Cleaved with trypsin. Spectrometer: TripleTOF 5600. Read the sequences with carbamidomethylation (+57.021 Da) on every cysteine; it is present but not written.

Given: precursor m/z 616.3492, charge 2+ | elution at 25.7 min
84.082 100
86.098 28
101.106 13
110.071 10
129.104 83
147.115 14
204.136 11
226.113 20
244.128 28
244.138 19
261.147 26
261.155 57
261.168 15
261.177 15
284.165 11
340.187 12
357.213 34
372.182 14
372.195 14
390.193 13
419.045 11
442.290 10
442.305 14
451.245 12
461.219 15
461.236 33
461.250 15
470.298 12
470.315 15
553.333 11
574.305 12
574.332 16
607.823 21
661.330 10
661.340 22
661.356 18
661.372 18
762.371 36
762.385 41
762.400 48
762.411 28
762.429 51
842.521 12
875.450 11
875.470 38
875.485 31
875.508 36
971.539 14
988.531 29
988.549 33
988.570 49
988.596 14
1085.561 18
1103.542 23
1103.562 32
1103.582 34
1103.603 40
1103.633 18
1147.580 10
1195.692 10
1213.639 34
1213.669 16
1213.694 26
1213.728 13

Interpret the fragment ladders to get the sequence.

Precursor m/z 616.3492, charge 2+, neutral mass 1230.684 Da.

y series, read from the C-terminus, starting from water plus a proton (19.018):
y1 147.115: +128.097 = K
y2 204.136: +57.021 = G
y3 261.155: +57.019 = G
y4 390.193: +129.038 = E
y5 461.236: +71.043 = A
y7 661.356: +200.120 = possibly L/I + S, or T + V (order not shown)
y8 762.400: +101.044 = T
y9 875.485: +113.085 = L/I
y10 988.570: +113.085 = L/I
y11 1103.603: +115.033 = D
Subtracting the last y ion from MH+: 128.09 = K

The b-ion series, read from the N-terminus, with a start of 1.007 (one proton):
b2 244.128: +243.121 = possibly D + K, or G + W, or R + S (order not shown)
b3 357.213: +113.085 = L/I
b4 470.298: +113.085 = L/I
b(n) 971.539: +501.241 = residues not identified by this step
What is left from the last b ion to MH+ less water: 242.14 = possibly E + L/I, or K + N (order not shown)

Result: KDLLT(200.120 Da)AEGGK, incomplete where a mass is shown. L is written for L/I.

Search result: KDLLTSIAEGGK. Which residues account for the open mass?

SI weighs 200.116, for the gap of 200.120.
Calculated mass 1230.682 Da; observed 1230.684 Da.

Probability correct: 99%
Marked peaks: Imm-K-17 = 84.082 | Imm-L/I = 86.098 | a1 = 101.106 | y1-18 = 129.104 | y1 = 147.115 | y2 = 204.136 | b2 = 244.128 | y3 = 261.155 | b3-17 = 340.187 | b3 = 357.213 | y4-18 = 372.182 | y4 = 390.193 | a4 = 442.305 | y5 = 461.236 | b4 = 470.298 | b5-18 = 553.333 | prec-17(2+) = 607.823 | y7 = 661.356 | y8 = 762.400 | y9 = 875.485 | b9 = 971.539 | y10 = 988.570 | y11 = 1103.603